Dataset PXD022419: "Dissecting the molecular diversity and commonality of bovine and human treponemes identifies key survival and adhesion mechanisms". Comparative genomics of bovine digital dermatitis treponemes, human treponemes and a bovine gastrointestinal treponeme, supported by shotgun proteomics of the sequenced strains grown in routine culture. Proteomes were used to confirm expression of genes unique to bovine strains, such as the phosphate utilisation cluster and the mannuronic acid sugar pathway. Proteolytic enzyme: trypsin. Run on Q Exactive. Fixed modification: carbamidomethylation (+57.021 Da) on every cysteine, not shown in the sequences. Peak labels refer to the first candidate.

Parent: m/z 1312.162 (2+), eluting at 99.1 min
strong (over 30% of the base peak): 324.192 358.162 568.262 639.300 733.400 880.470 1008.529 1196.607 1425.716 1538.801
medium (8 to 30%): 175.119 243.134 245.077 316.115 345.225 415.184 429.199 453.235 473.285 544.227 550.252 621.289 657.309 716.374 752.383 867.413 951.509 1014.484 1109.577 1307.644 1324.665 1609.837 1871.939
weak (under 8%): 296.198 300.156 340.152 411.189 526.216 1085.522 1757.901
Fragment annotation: y1 at 175.119 | y3 at 345.225 | y5 at 473.285 | y7 at 733.400 | y8 at 880.470 | y9 at 951.509 | y10 at 1008.529 | y11 at 1109.577 | y12 at 1196.607 | y13 at 1324.665 | y14 at 1425.716 | y15 at 1538.801 | y16 at 1609.837 | y18 at 1871.939 | b3 at 324.192 | b4 at 453.235 | b5 at 568.262 | b6 at 639.300 | b7 at 752.383 | b8 at 867.413 | b9 at 1014.484 | b10 at 1085.522 | y7-NH3 at 716.374 | y13-NH3 at 1307.644 | b5-H2O at 550.252 | b6-H2O at 621.289 | a3 at 296.198 | LE internal at 243.134 | ED internal at 245.077 | DAL internal at 300.156 | EDA internal at 316.115 | LED-H2O internal at 340.152 | LED internal at 358.162 | DALD internal at 415.184 | LEDA internal at 429.199
Interpretation: [Gln->pyro-Glu]-QVLEDALDFALTQSTGAFPYGAGIR (prob. 0.99)
Molecular formula: C119H179N29O38 | Calculated mass: 2622.2966 Da | Share of listed intensity explained: 96% | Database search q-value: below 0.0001 | Protein: NAD nucleotidase (nadN, A0AAE6ISJ6) | Residues: 472-496